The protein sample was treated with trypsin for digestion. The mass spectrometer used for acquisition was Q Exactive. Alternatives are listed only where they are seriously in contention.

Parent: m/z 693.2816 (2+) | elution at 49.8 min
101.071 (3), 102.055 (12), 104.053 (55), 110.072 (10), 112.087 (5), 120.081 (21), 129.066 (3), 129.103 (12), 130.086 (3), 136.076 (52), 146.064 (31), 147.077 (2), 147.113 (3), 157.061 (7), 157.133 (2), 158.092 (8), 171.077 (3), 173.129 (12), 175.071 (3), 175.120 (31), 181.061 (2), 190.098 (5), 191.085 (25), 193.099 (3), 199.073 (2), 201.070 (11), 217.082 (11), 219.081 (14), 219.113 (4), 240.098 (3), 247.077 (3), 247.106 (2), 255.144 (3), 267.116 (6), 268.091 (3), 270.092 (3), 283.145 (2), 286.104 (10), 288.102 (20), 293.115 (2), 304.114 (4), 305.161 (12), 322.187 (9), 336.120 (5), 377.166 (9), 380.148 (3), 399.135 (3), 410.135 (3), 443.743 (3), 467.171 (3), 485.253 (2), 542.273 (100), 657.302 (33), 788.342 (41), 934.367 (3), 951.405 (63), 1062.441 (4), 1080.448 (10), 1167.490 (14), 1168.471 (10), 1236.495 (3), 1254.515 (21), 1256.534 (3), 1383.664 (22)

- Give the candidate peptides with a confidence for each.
  1. MSSEYMDGYFR: 0.99

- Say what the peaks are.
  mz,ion
102.06,E immonium
104.05,M immonium
112.09,R-17 immonium
120.08,F immonium
136.08,Y immonium
147.08,int(SS-28)
157.06,int(SS-18)
158.09,y1-17
175.07,int(SS)
175.12,y1
191.09,a2
199.07,int(SE-18)
201.07,b2-18
217.08,int(SE)
219.08,b2
247.08,int(MD)
286.10,int(SSE-18)
288.10,b3-18
293.12,int(EY)
304.11,int(SSE)
305.16,y2-17
322.19,y2
336.12,int(DGY)
380.15,int(SEY)
485.25,y3
542.27,y4
657.30,y5
788.34,y6
951.41,y7
1062.44,y8-18
1080.45,y8
1167.49,y9
1236.50,y10-18
1254.52,y10

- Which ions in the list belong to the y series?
  y1, y2, y3, y4, y5, y6, y7, y8, y9 and y10.

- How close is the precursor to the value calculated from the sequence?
  m/z (calc) = 693.2787; error = +4.2 ppm.

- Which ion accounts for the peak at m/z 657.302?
  At m/z 657.302: y5, corresponding to the last 5 residues (DGYFR), charge 1+.

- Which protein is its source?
  Glutamyl-tRNA(Gln) amidotransferase subunit C (HMPREF9195_01857, A0AA87NTK6, Treponema medium), residues 82 to 92.